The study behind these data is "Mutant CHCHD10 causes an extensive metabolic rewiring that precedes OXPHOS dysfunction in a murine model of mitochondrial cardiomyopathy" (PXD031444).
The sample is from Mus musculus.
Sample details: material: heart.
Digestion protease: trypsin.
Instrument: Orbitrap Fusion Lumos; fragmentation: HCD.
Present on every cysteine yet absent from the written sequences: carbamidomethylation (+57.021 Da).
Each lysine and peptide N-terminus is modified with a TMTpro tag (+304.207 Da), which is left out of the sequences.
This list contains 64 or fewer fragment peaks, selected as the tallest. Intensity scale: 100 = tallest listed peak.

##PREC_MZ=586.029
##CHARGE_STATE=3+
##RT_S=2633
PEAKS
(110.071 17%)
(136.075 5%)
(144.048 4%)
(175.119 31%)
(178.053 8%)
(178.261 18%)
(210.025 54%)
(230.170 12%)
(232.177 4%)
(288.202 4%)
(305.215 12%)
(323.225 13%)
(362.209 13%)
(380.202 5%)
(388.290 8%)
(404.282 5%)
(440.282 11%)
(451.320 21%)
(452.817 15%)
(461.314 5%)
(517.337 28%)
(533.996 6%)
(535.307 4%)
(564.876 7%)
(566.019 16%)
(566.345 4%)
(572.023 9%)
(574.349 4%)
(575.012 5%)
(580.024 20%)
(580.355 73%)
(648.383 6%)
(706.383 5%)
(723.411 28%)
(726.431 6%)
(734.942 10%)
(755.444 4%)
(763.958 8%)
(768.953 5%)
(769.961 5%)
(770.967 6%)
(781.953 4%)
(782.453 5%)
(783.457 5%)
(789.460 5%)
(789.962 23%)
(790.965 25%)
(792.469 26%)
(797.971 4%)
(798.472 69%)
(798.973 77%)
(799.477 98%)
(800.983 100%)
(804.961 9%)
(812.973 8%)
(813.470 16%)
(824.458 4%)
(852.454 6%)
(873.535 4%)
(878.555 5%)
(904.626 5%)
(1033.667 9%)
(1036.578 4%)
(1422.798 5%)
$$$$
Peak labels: 175.12 (y1+) | 288.20 (y2+) | 305.22 (whole tag) | 362.21 (b3++) | 452.82 (y5++) | 461.31 (b1+) | 517.34 (y6++) | 580.02 (p-H2O+++) | 580.36 (p-NH3+++) | 648.38 (y8++) | 706.38 (b3-NH3+) | 723.41 (b3+) | 726.43 (b7-NH3++) | 734.94 (b7++) | 824.46 (a4+) | 852.45 (b4+) | 904.63 (y5+) | 1033.67 (y6+) | 1036.58 (b6+)
Proposed peptide: RFDEAIKLR
How sure: 0.99
Elemental formula: C67[13C]14H136N18[15N]4O20
Calculated mass: 1755.0652 Da
Cleavages seen: 6 of 8
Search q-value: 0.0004